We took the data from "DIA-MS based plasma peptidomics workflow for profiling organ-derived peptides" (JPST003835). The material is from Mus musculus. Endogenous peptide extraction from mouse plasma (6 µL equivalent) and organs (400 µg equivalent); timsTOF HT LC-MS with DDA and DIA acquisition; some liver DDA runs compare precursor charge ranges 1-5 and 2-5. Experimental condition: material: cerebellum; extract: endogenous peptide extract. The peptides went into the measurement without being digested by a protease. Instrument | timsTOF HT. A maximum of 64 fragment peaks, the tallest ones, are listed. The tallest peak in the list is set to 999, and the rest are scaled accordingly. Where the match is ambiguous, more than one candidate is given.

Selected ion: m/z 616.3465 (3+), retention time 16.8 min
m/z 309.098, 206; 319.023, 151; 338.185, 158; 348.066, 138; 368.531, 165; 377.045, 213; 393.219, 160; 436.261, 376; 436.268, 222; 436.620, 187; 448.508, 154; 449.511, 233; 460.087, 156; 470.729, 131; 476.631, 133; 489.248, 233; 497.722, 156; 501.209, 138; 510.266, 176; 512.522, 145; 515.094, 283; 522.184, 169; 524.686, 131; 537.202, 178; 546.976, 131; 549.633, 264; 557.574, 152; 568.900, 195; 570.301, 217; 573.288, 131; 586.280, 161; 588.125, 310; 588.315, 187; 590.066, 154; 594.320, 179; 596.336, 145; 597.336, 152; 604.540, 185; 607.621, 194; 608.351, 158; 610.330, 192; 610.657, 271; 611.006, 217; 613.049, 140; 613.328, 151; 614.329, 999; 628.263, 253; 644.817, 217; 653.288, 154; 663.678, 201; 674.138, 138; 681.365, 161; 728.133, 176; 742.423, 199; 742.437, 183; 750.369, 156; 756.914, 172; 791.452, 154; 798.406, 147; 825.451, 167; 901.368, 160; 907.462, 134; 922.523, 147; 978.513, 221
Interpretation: SLYRLTQDKKYLYR [fairly high]
Calculated monoisotopic mass: 1846.0101 Da
Error: +4.1 ppm
Backbone bonds with an ion: 4 of 13
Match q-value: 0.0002
Protein's organism: Mus musculus
Precursor neutral mass: 1846.018 Da
Fragment annotation: 338.185: y2+, 489.248: b8++, 608.351: b10-H2O++, 610.330: parent-H2O+++, 610.657: parent-NH3+++, 614.329: y4+, 742.423: y5+